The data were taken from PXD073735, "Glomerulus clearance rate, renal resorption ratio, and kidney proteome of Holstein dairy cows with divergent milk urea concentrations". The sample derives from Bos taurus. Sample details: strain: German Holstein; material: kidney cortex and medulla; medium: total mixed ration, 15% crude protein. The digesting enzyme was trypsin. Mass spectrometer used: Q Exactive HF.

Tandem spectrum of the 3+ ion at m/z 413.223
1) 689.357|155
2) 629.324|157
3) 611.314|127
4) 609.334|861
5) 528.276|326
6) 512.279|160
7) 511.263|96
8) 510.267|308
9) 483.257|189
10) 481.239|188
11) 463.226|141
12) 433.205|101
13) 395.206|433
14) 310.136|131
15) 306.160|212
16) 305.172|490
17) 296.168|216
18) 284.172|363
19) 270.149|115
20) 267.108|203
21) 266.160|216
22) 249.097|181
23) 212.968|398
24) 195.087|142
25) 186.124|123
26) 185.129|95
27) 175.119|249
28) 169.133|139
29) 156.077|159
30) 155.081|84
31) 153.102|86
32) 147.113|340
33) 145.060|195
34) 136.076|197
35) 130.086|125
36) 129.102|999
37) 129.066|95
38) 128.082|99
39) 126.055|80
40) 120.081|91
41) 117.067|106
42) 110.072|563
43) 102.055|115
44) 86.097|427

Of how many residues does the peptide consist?
Residues: 12.

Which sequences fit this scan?
1. SGKPGTTPVEHK (firm, 99%)

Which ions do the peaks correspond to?
147.113 y1, 284.172 y2, 512.279 y4, 609.334 y5, 305.172 y5++, 483.257 y9++, 145.060 b2, 528.276 b6, 629.324 b7, 129.102 y1-H2O, 130.086 y1-NH3, 266.160 y2-H2O, 395.206 y3-H2O, 296.168 y5-H2O++, 510.267 b6-H2O, 611.314 b7-H2O, 306.160 b7-H2O++, 117.067 a2, 155.081 PG internal, 186.124 GK internal, 249.097 EH-H2O internal, 267.108 EH internal, 463.226 PVEH internal, 102.055 imm E, 110.072 imm H

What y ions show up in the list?
y1, y2, y4, y5 and y9.

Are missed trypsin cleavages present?
There are none.